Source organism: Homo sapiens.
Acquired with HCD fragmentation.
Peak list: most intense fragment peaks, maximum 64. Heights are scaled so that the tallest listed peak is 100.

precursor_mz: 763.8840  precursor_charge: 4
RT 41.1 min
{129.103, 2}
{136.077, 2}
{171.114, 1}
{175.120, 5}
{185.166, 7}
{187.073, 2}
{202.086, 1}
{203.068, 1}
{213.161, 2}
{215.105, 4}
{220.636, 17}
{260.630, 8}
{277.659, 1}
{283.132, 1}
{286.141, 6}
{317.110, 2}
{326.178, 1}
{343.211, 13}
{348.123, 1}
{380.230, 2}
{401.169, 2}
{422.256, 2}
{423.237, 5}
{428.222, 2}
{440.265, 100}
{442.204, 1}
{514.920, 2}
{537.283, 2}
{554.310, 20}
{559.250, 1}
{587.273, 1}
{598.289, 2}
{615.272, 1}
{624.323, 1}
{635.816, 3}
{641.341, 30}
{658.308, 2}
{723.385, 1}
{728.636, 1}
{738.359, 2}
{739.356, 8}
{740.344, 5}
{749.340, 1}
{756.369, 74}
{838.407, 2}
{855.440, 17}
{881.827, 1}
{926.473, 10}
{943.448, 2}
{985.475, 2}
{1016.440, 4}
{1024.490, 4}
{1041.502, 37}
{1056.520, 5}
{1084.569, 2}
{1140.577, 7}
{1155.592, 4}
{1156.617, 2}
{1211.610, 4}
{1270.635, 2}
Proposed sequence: [+43.0058]-NGSSLSLPEGQSLRLVC[+57.0215]AVDAVDSNPPAR, good
Molecular formula: C126H210N40O46S | Theoretical neutral mass: 3051.5044 Da | Matched intensity: 84% | Organism: Homo sapiens | Order not shown by the fragments: N1-G10, Q11-C17, P27-A28
Ions assigned: 175.120 = y1+; 343.211 = y3+; 440.265 = y4+; 220.636 = y4++; 554.310 = y5+; 277.659 = y5++; 641.341 = y6+; 756.369 = y7+; 855.440 = y8+; 428.222 = y8++; 926.473 = y9+; 1041.502 = y10+; 1140.577 = y11+; 1211.610 = y12+; 985.475 = b10+; 422.256 = y4-H2O+; 423.237 = y4-NH3+; 537.283 = y5-NH3+; 738.359 = y7-H2O+; 838.407 = y8-NH3+; 171.114 = int(AV); 185.166 = int(LV-CO); 187.073 = int(EG); 202.086 = int(SN); 203.068 = int(DS); 213.161 = int(LV); 215.105 = int(VD); 286.141 = int(AVD); 317.110 = int(DSN); 401.169 = int(DAVD)